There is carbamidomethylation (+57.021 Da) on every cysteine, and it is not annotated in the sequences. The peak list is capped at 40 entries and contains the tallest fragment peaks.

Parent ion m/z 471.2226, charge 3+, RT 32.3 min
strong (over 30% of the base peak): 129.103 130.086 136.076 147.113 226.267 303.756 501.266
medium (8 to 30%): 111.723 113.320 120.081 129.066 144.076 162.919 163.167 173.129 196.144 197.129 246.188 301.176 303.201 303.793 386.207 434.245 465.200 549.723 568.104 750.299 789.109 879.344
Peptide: YGREEDEVMGVK
Confidence in the match: 0.90
Other candidates: none found
PTMs: none
Formula: C59H94N16O22S
Precursor mass error: +0.7 ppm
Matched intensity: 43%
Bond coverage: 5 of 11
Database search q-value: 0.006
Order taken from the database: Y1-D6, G10-V11
Fragment matches:
mz,ion
147.113,y1
303.201,y3
434.245,y4
750.299,b6
879.344,b7
129.103,y1-H2O
130.086,y1-NH3
136.076,Y immonium

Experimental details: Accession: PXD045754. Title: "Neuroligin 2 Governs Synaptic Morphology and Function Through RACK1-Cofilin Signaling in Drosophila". The sample was obtained from Drosophila melanogaster. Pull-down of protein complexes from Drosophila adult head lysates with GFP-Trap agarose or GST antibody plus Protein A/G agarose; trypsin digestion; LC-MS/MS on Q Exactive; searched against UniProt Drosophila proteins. The sample: extract: affinity pull-down. Protein digestion was performed with trypsin. Fragmentation was carried out by HCD, with Q Exactive as the instrument.